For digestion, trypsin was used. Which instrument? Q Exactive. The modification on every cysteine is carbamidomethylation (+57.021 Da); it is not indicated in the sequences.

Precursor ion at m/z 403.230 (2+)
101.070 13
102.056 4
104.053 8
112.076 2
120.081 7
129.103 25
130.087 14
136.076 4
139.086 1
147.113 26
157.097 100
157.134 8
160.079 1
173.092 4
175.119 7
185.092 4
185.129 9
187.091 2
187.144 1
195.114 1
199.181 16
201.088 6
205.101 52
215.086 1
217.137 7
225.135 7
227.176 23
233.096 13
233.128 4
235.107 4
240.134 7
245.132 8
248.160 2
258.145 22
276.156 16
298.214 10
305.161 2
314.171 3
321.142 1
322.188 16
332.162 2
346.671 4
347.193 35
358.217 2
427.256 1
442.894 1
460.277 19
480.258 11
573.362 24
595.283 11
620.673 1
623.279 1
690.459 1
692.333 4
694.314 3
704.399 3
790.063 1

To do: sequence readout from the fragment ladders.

Charge 2+ and m/z 403.230 put the neutral mass of the precursor at 804.445 Da.

The y series goes from the C-terminus, and its starting value is water plus a proton (19.018):
y1 147.113: +128.095 = K
y2 276.156: +129.043 = E
y3 347.193: +71.037 = A
y4 460.277: +113.084 = L/I
y5 573.362: +113.085 = L/I
y6 704.399: +131.037 = M
From the end of the y ladder to the whole peptide (MH+): 101.05 = T

For the matched peptide, TMLLAEK, the calculated mass is 804.442 Da. The masses do not tell L from I, so that choice is not read from the ladders.

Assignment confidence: 0.98
Peak labels:
m/z 205.101: a2
m/z 347.193: y3
m/z 147.113: y1
m/z 129.103: y1-18
m/z 573.362: y5
m/z 258.145: y2-18
m/z 460.277: y4
m/z 276.156: y2
m/z 130.087: y1-17
m/z 233.096: b2
m/z 298.214: internal LLA
m/z 104.053: immonium M
m/z 102.056: immonium E
m/z 314.171: internal LAE
m/z 704.399: y6
m/z 358.217: internal MLL
m/z 427.256: internal LLAE
m/z 215.086: b2-18